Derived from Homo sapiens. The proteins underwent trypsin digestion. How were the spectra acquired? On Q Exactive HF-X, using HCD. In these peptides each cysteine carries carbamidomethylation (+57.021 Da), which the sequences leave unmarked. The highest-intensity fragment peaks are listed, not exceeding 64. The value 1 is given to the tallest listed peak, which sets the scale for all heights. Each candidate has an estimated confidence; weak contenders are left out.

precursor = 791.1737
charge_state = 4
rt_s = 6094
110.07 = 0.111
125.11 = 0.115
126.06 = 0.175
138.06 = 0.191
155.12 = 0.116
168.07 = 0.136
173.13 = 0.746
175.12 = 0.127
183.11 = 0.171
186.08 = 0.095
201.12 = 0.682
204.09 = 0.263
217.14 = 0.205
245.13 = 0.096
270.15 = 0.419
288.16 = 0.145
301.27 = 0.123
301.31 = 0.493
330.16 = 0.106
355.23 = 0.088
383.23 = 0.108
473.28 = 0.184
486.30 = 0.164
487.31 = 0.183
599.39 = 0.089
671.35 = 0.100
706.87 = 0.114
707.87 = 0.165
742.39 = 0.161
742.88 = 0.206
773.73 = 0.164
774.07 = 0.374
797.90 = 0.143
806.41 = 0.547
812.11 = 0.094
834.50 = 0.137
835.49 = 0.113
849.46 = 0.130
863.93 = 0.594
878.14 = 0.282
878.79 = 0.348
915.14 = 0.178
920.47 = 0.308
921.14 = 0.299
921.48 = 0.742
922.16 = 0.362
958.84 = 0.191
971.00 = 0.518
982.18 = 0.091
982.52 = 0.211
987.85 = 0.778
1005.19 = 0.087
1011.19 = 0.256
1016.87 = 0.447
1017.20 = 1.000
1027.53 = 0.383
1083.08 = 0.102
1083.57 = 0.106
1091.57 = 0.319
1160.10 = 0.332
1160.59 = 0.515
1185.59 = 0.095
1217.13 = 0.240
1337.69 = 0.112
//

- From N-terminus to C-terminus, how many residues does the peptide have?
  Residue count: 28.

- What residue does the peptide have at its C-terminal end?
  Arginine (R).

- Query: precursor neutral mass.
  3160.666 Da, where the mass equals 4 times (m/z − 1.00728).

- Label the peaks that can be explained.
  175.12 y(1), 473.28 y(4), 1185.59 y(10), 671.35 y(11)(2+), 706.87 y(12)(2+), 742.39 y(13)(2+), 806.41 y(14)(2+), 863.93 y(15)(2+), 920.47 y(16)(2+), 971.00 y(17)(2+), 1027.53 y(18)(2+), 1091.57 y(19)(2+), 1160.10 y(20)(2+), 773.73 y(20)(3+), 878.14 y(23)(3+), 921.14 y(24)(3+), 958.84 y(25)(3+), 987.85 y(26)(3+), 1016.87 y(27)(3+), 201.12 b(2), 288.16 b(3), 797.90 y(14)-NH3(2+), 183.11 b(2)-H2O, 270.15 b(3)-H2O, 383.23 b(4)-H2O, 173.13 a(2), 330.16 SLE internal, 110.07 immonium H, 742.88 y(13)(2+) isotope, 774.07 y(20)(3+) isotope, 921.48 y(24)(3+) isotope, 1017.20 y(27)(3+) isotope, 1160.59 y(20)(2+) isotope

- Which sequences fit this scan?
  LSSLESLLHQLTLDQAARPQETQEGLQR
Estimated probability: 99%

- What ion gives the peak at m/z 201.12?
  The ion at m/z 201.12 is b(2), corresponding to the first 2 residues (LS), charge 1+.

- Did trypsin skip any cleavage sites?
  None present.

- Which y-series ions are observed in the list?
  y1, y4, y10, y11, y12, y13, y14, y15, y16, y17, y18, y19, y20, y23, y24, y25, y26 and y27.

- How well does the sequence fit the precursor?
  Calculated m/z 791.1692 implies an error of +5.7 ppm.